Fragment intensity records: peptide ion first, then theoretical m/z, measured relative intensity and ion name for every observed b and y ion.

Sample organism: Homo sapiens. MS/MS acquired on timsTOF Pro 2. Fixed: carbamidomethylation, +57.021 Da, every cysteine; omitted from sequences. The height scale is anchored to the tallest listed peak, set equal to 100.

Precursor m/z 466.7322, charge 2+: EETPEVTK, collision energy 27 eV
```text
> 248.160 14 <y2>
> 259.092 7 <b2>
> 347.229 18 <y3>
> 360.140 7 <b3>
> 476.271 17 <y4>
> 573.324 100 <y5>
> 674.372 63 <y6>
> 685.304 6 <b6>
> 786.352 4 <b7>
> 803.415 12 <y7>
```

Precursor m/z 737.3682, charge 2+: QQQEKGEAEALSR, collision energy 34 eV
```text
> 257.124 47 <b2>
> 262.151 37 <y2>
> 385.183 36 <b3>
> 446.272 56 <y4>
> 514.226 49 <b4>
> 575.315 29 <y5>
> 642.321 55 <b5>
> 646.352 54 <y6>
> 699.342 59 <b6>
> 775.394 78 <y7>
> 832.416 100 <y8>
> 960.511 46 <y9>
> 1028.464 10 <b9>
> 1089.553 52 <y10>
> 1217.612 27 <y11>
```

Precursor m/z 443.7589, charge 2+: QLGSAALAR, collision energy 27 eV
```text
> 359.240 11 <y3>
> 430.277 23 <y4>
> 457.241 6 <b5>
> 501.314 21 <y5>
> 528.278 22 <b6>
> 588.346 7 <y6>
> 645.368 100 <y7>
> 758.452 15 <y8>
```

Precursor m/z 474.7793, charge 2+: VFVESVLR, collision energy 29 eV
```text
> 247.144 59 <b2>
> 346.213 32 <b3>
> 474.303 39 <y4>
> 603.346 72 <y5>
> 661.356 21 <b6>
> 702.414 100 <y6>
> 849.483 38 <y7>
```

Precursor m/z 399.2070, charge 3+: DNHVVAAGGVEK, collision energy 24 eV
```text
> 276.155 33 <y2>
> 283.140 22 <b5^2>
> 354.177 21 <b7^2>
> 367.136 72 <b3>
> 375.224 46 <y3>
> 432.245 33 <y4>
> 466.204 50 <b4>
> 489.267 100 <y5>
> 540.793 51 <y11^2>
> 560.304 63 <y6>
> 565.273 45 <b5>
> 631.341 27 <y7>
> 636.310 43 <b6>
> 707.347 18 <b7>
> 730.409 17 <y8>
> 920.458 18 <b10>
> 966.537 3 <y10>
```

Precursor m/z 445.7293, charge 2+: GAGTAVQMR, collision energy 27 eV
```text
> 306.159 51 <y2>
> 434.218 46 <y3>
> 533.286 60 <y4>
> 604.324 100 <y5>
> 705.371 18 <y6>
> 762.393 53 <y7>
```

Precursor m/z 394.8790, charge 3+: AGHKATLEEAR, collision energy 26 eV
```text
> 246.156 46 <y2>
> 266.125 15 <b3>
> 375.199 73 <y3>
> 394.220 19 <b4>
> 395.209 57 <y7^2>
> 465.257 26 <b5>
> 504.241 100 <y4>
> 527.786 22 <y9^2>
> 556.296 36 <y10^2>
> 566.305 10 <b6>
> 617.325 32 <y5>
> 679.389 21 <b7>
> 718.373 16 <y6>
> 789.410 34 <y7>
> 917.505 31 <y8>
```

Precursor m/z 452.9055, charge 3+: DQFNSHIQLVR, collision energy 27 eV
```text
> 244.093 32 <b2>
> 274.187 21 <y2>
> 383.240 36 <y6^2>
> 387.271 14 <y3>
> 426.756 39 <y7^2>
> 483.778 43 <y8^2>
> 515.330 66 <y4>
> 557.312 100 <y9^2>
> 591.799 63 <b10^2>
> 628.414 33 <y5>
> 765.473 10 <y6>
> 852.505 17 <y7>
> 966.548 11 <y8>
```

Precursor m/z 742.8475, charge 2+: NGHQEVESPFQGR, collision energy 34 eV
```text
> 232.140 62 <y2>
> 309.131 100 <b3>
> 360.199 63 <y3>
> 437.189 53 <b4>
> 566.232 79 <b5>
> 604.320 63 <y5>
> 665.300 78 <b6>
> 691.352 12 <y6>
> 794.343 44 <b7>
> 820.395 61 <y7>
> 881.375 53 <b8>
> 919.463 12 <y8>
> 1048.506 62 <y9>
> 1125.496 30 <b10>
> 1176.564 26 <y10>
```

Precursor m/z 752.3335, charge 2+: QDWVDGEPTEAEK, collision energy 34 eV
```text
> 244.093 27 <b2>
> 347.193 12 <y3>
> 430.172 71 <b3>
> 476.235 40 <y4>
> 529.241 45 <b4>
> 577.283 25 <y5>
> 644.267 31 <b5>
> 674.336 100 <y6>
> 701.289 6 <b6>
> 803.378 43 <y7>
> 830.332 27 <b7>
> 860.400 80 <y8>
> 975.427 79 <y9>
> 1074.495 26 <y10>
> 1260.574 27 <y11>
> 1357.554 6 <b12>
> 1375.601 23 <y12>
```

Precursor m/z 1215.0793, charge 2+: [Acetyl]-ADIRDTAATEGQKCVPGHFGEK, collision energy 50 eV
```text
> 333.177 31 <y3>
> 714.342 40 <b6>
> 785.379 100 <b7>
> 856.416 29 <b8>
> 1086.506 29 <b10>
> 1158.572 24 <y10>
> 1573.743 37 <y14>
> 1644.780 6 <y15>
```

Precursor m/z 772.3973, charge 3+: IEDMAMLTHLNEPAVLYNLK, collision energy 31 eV
```text
> 243.134 18 <b2>
> 358.161 17 <b3>
> 374.240 20 <y3>
> 459.276 78 <y8^2>
> 489.201 6 <b4>
> 523.798 24 <y9^2>
> 537.303 40 <y4>
> 560.238 14 <b5>
> 578.280 13 <b10^2>
> 580.819 20 <y10^2>
> 635.302 18 <b11^2>
> 650.387 22 <y5>
> 691.279 16 <b6>
> 699.823 24 <b12^2>
> 705.891 34 <y12^2>
> 749.456 15 <y6>
> 756.414 21 <y13^2>
> 783.868 19 <b14^2>
> 804.363 27 <b7>
> 812.956 37 <y14^2>
> 820.493 19 <y7>
> 833.402 17 <b15^2>
> 878.477 33 <y15^2>
> 905.411 12 <b8>
> 913.995 16 <y16^2>
> 917.545 42 <y8>
> 979.516 26 <y17^2>
> 1028.498 18 <b18^2>
> 1037.029 100 <y18^2>
> 1046.588 25 <y9>
> 1085.040 3 <b19^2>
> 1101.550 55 <y19^2>
> 1155.554 8 <b10>
> 1160.631 16 <y10>
> 1269.597 3 <b11>
> 1273.715 15 <y11>
> 1398.639 3 <b12>
> 1511.822 7 <y13>
```